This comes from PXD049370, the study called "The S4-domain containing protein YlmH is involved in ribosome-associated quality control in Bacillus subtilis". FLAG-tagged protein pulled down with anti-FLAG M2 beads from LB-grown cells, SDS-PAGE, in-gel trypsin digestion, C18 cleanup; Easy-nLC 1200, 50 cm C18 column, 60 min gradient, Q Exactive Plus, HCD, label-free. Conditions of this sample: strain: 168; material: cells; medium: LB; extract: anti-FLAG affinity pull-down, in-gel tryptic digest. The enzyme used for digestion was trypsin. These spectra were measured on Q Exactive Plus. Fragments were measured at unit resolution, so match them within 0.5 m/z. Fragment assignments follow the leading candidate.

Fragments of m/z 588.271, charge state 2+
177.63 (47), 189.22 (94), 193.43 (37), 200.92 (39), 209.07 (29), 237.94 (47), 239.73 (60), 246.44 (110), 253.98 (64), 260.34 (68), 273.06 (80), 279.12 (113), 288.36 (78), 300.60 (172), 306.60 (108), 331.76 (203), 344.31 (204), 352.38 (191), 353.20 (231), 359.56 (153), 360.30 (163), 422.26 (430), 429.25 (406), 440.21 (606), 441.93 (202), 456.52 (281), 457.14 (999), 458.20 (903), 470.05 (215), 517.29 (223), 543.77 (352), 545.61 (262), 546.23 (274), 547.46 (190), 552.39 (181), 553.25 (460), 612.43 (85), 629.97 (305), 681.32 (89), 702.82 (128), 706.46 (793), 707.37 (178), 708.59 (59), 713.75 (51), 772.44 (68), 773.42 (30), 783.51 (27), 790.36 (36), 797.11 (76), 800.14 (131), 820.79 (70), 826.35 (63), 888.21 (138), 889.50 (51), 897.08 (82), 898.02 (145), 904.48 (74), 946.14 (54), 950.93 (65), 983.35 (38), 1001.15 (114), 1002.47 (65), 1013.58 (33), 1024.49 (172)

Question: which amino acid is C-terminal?
R, arginine.

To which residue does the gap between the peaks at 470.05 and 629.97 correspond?
It works out to 159.92, which fits cysteine (C) with carbamidomethylation (residue mass 160.03).

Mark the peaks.
ion	m/z
y2	288.36
b5	470.05
y4	546.23
b6	629.97
y5	706.46
y5 iso1	707.37
b8	888.21
b9-H2O	983.35

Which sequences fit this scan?
[-17.0265]-QTSGIC[+57.0215]EELR
Confidence: 95%

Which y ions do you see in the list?
y2, y4 and y5.

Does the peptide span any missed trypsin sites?
Missed cleavages: none.